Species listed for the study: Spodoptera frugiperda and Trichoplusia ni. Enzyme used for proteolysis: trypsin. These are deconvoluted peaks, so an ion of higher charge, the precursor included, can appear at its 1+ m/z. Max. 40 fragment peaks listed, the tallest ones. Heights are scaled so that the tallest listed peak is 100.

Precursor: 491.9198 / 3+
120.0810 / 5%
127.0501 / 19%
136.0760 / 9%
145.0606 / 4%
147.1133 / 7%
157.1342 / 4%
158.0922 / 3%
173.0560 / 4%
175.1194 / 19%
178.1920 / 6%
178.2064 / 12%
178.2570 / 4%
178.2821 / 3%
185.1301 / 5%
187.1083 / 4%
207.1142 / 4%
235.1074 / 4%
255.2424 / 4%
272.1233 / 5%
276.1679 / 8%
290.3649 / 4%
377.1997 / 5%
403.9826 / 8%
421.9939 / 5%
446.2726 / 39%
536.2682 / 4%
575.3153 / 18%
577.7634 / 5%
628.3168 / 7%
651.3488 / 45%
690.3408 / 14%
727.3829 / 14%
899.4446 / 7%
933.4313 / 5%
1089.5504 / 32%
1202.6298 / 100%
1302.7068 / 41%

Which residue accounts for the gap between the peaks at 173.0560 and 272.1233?
Measured gap 99.0673 versus residue mass 99.0684: a match to valine (V).

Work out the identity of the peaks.
175.1194 y1 +R | 276.1679 y2 +T | 446.2726 y4 +GI | 575.3153 y5 +E | 690.3408 y6 +D | 933.4313 y8 +GW | 1089.5504 y9 +R | 1202.6298 y10 +I | 651.3488 y11(2+) +V | 173.0560 b2 +GD | 272.1233 b3 +V | 899.4446 b8 | 158.0922 y1-NH3 | 536.2682 y9-H2O(2+) | 145.0606 a2

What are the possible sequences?
GDVIRGWDEGITR 0.99

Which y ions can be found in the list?
y1, y2, y4, y5, y6, y8, y9, y10 and y11.

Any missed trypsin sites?
Missed cleavage count: 1; located after R5.